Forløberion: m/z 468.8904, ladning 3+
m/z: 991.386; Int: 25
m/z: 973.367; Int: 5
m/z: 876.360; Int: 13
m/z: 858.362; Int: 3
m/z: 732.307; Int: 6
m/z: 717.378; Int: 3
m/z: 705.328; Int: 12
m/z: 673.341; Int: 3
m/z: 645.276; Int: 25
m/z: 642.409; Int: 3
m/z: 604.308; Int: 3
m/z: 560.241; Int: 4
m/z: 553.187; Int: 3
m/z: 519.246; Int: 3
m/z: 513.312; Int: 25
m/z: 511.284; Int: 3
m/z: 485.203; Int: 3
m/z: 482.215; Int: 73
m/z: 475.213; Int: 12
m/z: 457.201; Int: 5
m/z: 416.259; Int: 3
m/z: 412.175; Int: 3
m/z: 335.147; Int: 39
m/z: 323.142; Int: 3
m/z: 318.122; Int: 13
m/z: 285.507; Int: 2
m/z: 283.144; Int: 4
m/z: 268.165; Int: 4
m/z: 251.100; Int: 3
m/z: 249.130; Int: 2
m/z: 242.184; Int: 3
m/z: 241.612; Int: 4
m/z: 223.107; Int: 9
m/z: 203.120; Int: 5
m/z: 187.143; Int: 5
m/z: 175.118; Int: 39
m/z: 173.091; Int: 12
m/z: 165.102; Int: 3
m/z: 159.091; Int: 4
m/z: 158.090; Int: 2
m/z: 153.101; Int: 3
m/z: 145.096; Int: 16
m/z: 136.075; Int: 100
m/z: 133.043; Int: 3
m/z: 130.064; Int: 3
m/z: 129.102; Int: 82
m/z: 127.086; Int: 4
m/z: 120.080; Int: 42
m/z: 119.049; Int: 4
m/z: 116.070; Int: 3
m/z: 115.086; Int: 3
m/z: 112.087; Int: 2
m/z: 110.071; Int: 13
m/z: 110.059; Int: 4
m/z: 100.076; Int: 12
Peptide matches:
1. ATLKDSGSYFC[Carbamidomethyl]R: 0.99
Modified residues: carbamidomethylation on C11
Formula: C60H93N17O20S
Share of listed intensity explained: 66%
Precursor neutral mass: 1403.649 Da
Order not shown by the fragments: A1-T2, S6-G7
Annotation:
* 136.08 = imm. Y
* 482.22 = y3
* 120.08 = imm. F
* 335.15 = y2
* 175.12 = y1
* 645.28 = y4
* 991.39 = y8
* 145.10 = a2
* 318.12 = y2-NH3
* 876.36 = y7
* 173.09 = b2
* 223.11 = int. SY-CO
* 732.31 = y5
* 973.37 = y8-H2O
* 241.61 = y3++
* 560.24 = y9++
* 268.17 = b3-H2O
* 133.04 = imm. C(cam)
* 511.28 = b5-H2O
* 323.14 = y4++
* 242.18 = int. LK
* 673.34 = b7
* 251.10 = int. SY
* 158.09 = y1-NH3
* 112.09 = imm. R-NH3

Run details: Source organism: Homo sapiens. Sample conditions: material: urine; method: MStern blot, Q Exactive, 75 min gradient, DDA. Digestion of the proteins employed trypsin. For these spectra the fragmentation method was HCD.